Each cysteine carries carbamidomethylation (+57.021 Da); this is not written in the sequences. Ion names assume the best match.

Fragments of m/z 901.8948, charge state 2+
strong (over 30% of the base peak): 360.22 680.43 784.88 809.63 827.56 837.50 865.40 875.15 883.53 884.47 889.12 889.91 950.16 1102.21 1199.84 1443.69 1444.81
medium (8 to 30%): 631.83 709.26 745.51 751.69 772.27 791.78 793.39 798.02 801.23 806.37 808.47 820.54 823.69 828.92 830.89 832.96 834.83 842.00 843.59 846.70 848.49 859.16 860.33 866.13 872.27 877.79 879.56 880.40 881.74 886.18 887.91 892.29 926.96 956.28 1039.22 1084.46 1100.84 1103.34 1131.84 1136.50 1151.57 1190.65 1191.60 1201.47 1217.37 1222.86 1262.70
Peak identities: 1443.69 = b13; 1444.81 = b13 isotope; 360.22 = y3; 1102.21 = b10; 1201.47 = b11; 1084.46 = b10-H2O
Potential peptides:
1. DLQTEIDDGDVEIPED (very likely, 90%)
Chemical formula: C74H115N17O35 | Share of listed intensity explained: 16% | Cleavages seen: 3 of 15 | Order taken from the database: D1-D10, E12-I13, P14-D16

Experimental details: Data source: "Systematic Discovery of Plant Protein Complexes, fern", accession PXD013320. The analysed material came from Ceratopteris richardii. Sample details: run type: fraction series; material: frond extract; extract: native extract, size exclusion chromatography. Cleavage enzyme: trypsin. Acquired on Orbitrap Fusion. Fragments were measured at unit resolution, so match them within 0.5 m/z.